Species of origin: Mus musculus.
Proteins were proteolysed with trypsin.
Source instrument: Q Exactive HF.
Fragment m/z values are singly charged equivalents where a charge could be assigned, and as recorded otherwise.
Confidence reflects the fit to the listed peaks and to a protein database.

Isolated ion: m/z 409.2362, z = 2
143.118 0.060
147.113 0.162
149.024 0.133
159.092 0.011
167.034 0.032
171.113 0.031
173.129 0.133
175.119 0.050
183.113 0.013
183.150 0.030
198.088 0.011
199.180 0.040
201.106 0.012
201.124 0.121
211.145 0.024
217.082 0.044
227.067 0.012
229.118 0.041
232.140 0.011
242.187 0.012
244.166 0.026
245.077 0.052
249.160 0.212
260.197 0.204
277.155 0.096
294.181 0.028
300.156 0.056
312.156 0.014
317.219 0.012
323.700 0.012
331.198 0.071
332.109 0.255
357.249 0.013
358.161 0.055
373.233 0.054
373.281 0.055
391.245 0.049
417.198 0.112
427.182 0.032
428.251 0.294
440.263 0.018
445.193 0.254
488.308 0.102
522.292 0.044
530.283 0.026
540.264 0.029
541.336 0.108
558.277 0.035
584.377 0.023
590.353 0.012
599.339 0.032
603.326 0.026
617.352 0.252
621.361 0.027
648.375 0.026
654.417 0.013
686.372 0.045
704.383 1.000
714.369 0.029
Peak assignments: 147.113 y(1) +K | 260.197 y(2) +I | 373.281 y(3) +I | 488.308 y(4) +D | 617.352 y(5) +E | 704.383 y(6) +S | 201.124 b(2) +LS | 445.193 b(4) +ED | 558.277 b(5) +I | 242.187 y(2)-H2O | 599.339 y(5)-H2O | 686.372 y(6)-H2O | 183.113 b(2)-H2O | 312.156 b(3)-H2O | 427.182 b(4)-H2O | 540.264 b(5)-H2O | 173.129 a(2) | 417.198 a(4) | 530.283 a(5) | 217.082 internal SE | 227.067 internal ED-H2O | 229.118 internal DI | 245.077 internal ED | 332.109 internal SED | 358.161 internal EDI
Shortlist:
1) LSEDIIK (25%)
2) ISEDLIK (25%)
3) LSEDILK (25%)
4) ISEDLLK (25%)